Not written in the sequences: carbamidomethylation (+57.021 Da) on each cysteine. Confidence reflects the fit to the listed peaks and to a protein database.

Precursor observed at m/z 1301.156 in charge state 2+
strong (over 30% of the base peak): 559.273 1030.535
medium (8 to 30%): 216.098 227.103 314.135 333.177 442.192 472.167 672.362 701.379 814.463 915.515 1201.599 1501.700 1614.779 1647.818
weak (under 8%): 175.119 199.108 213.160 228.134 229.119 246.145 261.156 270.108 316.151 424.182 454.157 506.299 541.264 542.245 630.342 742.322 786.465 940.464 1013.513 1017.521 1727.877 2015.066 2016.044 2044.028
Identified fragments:
* 199.108 = int. PE-28
* 216.098 = int. SQ
* 227.103 = int. PE
* 228.134 = y2-18
* 229.119 = y2-17
* 246.145 = y2
* 270.108 = int. DPG
* 314.135 = int. TDP
* 316.151 = y3-17
* 333.177 = y3
* 442.192 = int. PESQ
* 472.167 = int. PGDSD
* 541.264 = y5-18
* 542.245 = y5-17
* 559.273 = y5
* 630.342 = b5
* 672.362 = y6
* 701.379 = b6
* 786.465 = a7
* 814.463 = b7
* 915.515 = b8
* 1013.513 = b9-17
* 1030.535 = b9
* 1501.700 = b14
* 1614.779 = b15
* 1727.877 = b16
Candidates:
#1 RVCTLAITDPGDSDIITTLPESQV (confident, 99%)
Calculated mass: 2600.3003 Da
Explained intensity: 84%
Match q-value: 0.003
Measured neutral mass: 2600.297 Da
Residues whose order the peaks leave open: R1-L5, P10-D14, P20-E21, Q23-V24

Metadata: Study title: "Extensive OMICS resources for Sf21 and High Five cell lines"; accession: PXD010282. Species listed for the study: Spodoptera frugiperda and Trichoplusia ni. Digestion of the proteins employed trypsin. Fragment m/z values are singly charged equivalents where a charge could be assigned, and as recorded otherwise.